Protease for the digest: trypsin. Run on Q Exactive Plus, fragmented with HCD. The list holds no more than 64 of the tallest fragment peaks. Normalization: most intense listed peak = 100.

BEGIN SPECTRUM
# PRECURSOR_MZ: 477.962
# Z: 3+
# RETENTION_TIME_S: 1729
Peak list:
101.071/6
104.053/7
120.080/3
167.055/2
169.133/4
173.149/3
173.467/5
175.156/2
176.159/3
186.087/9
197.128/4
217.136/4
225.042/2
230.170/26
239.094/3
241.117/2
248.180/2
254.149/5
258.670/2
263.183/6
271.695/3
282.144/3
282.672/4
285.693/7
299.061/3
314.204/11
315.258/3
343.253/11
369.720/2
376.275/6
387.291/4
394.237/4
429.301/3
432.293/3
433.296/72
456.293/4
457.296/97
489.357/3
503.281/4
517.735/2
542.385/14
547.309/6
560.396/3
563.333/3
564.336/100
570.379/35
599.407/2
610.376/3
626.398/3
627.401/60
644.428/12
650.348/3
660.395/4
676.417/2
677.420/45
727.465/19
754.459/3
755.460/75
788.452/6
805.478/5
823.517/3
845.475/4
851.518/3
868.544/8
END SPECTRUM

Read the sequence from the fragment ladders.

For the precursor at m/z 477.962 in charge state 3+, the neutral mass is 1430.864 Da.

We read the y series from the C-terminus, starting from water plus a proton (19.018):
y1 376.275: +357.257 = K(+229.16)
y2 564.336: +188.061 = M(+57.02)
y3 677.420: +113.084 = L/I
y4 805.478: +128.058 = Q
Difference between MH+ and the last y ion: 626.39 = unidentified residues

The b ions, taken from the N-terminus, build up from a proton (1.007):
b1 343.253: +342.246 = L/I with the terminal +229.16
b2 457.296: +114.043 = N
b3 570.379: +113.083 = L/I
b4 627.401: +57.022 = G
b5 755.460: +128.059 = Q
b6 868.544: +113.084 = L/I
End of the b ladder to MH+ - H2O: 545.32 = unidentified residues

Matched to [TMT6plex]-LNLGQLM[Carbamidomethyl]K[TMT6plex], 1430.869 Da calc. Note that the steps do not separate L from I.

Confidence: 0.90
Fragment assignments: 101.071 [immonium Q], 104.053 [immonium M], 186.087 [GQ internal], 230.170 [intact tag], 282.672 [y_2(2+)], 315.258 [a_1], 343.253 [b_1], 376.275 [y_1], 429.301 [a_2], 457.296 [b_2], 542.385 [a_3], 547.309 [y_2-NH3], 564.336 [y_2], 570.379 [b_3], 599.407 [a_4], 610.376 [b_4-NH3], 627.401 [b_4], 660.395 [y_3-NH3], 677.420 [y_3], 727.465 [a_5], 755.460 [b_5], 788.452 [y_4-NH3], 805.478 [y_4], 845.475 [y_5-NH3], 851.518 [b_6-NH3], 868.544 [b_6]